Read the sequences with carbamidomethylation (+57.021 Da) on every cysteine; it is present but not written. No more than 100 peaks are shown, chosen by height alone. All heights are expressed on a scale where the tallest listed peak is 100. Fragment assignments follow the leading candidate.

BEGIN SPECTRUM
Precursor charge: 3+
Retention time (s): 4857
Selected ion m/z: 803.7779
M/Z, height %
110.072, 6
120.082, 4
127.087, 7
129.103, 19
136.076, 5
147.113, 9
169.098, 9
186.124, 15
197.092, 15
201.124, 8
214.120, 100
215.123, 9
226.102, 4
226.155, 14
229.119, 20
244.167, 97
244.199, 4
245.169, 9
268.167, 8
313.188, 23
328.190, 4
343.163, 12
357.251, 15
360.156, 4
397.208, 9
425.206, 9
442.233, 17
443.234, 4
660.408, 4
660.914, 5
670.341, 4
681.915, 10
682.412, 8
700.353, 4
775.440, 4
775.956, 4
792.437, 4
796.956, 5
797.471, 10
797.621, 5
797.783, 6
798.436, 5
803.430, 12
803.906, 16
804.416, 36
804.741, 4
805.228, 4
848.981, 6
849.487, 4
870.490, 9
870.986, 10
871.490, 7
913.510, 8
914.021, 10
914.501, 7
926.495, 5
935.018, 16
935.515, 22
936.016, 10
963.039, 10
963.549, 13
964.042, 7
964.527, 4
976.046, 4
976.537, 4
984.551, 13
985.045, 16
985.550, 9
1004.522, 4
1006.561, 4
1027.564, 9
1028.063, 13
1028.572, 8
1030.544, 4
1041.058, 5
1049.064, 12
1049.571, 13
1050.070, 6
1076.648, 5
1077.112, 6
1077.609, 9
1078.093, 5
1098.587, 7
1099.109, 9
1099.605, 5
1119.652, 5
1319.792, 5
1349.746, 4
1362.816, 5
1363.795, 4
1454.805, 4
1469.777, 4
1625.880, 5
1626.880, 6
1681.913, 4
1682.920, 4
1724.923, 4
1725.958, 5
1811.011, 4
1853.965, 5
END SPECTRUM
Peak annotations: 120.082 imm(F) | 129.103 y1-H2O+ | 147.113 y1+ | 186.124 a2+ | 197.092 b2-NH3+ | 201.124 int(VE-CO) | 214.120 b2+ | 215.123 b2+ isotope | 226.155 y2-H2O+ | 229.119 int(VE) | 244.167 y2+ | 245.169 y2+ isotope | 313.188 b3+ | 328.190 int(VEV) | 343.163 int(NVE) | 357.251 y3+ | 425.206 b4-NH3+ | 442.233 b4+ | 443.234 b4+ isotope | 670.341 b6+ | 681.915 y11++ | 682.412 y11++ isotope | 796.956 y13++ | 797.783 precursor-H2O+++ | 870.490 y14++ | 870.986 y14++ isotope | 871.490 y14++ 2nd isotope | 926.495 y15-NH3++ | 935.018 y15++ | 935.515 y15++ isotope | 936.016 y15++ 2nd isotope | 976.046 y16-NH3++ | 984.551 y16++ | 985.045 y16++ isotope | 985.550 y16++ 2nd isotope | 1049.064 y17++ | 1049.571 y17++ isotope | 1050.070 y17++ 2nd isotope | 1098.587 y18++ | 1362.816 y11+
Peptide candidates:
  VNVEVEFTEPEPERK[+43.0058]LIIPK, 65%
Measured neutral mass: 2408.312 Da

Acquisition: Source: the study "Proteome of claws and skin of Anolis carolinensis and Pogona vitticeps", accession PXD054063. The study's record names Anolis carolinensis and Pogona vitticeps. Experimental condition: material: back skin. The digest was prepared with trypsin. MS/MS on Orbitrap Exploris 480, fragmentation by HCD.